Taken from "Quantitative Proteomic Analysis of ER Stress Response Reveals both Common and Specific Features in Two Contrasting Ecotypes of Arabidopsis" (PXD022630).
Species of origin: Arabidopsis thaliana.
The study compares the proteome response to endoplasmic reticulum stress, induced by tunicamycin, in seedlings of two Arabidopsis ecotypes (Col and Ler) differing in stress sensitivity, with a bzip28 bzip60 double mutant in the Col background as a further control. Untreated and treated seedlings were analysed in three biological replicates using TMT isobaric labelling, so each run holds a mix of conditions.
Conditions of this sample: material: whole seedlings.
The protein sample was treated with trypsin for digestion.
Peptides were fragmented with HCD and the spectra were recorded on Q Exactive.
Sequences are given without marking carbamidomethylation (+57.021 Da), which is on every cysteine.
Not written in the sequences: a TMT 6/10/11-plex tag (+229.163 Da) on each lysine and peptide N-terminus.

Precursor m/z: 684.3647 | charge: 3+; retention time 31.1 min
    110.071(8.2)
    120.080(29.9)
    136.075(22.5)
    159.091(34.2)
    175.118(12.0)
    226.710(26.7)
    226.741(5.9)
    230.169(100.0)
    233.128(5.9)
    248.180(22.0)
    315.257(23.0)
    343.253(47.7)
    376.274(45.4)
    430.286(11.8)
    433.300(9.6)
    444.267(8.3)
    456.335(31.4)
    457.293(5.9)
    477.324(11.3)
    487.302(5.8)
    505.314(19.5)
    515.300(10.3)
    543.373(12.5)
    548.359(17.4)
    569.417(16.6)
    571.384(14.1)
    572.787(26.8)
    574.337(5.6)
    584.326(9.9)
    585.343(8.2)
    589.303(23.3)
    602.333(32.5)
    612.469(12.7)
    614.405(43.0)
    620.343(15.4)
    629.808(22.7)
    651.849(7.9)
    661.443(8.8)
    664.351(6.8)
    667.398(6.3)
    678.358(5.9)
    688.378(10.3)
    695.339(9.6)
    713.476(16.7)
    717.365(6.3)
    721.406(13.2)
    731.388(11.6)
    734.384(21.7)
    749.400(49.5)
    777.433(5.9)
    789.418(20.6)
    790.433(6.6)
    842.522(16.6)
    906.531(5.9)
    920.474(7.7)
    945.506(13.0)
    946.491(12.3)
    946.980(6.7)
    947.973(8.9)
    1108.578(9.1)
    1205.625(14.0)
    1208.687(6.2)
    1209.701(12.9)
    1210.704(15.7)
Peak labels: 175.118 (y1), 589.303 (y6), 688.378 (y7), 789.418 (y8), 945.506 (y10), 1108.578 (y11), 1205.625 (y12), 651.849 (y13(2+)), 444.267 (b2), 515.300 (b3), 602.333 (b4), 749.400 (b5), 584.326 (b4-H2O), 731.388 (b5-H2O), 487.302 (a3), 574.337 (a4), 721.406 (a5), 678.358 (p-H2O(3+)), 120.080 (Imm-F), 136.075 (Imm-Y), 230.169 (whole tag), 790.433 (y8+i)
First choice: VDASFPPYGVTVGQATGR [0.90]
Molecular formula: C89[13C]4H144N23[15N]O28
Monoisotopic mass: 2050.0686 Da
Precursor mass error: +1.8 ppm
Intensity explained: 39%
Bond coverage: 11 of 17
Measured neutral mass: 2050.072 Da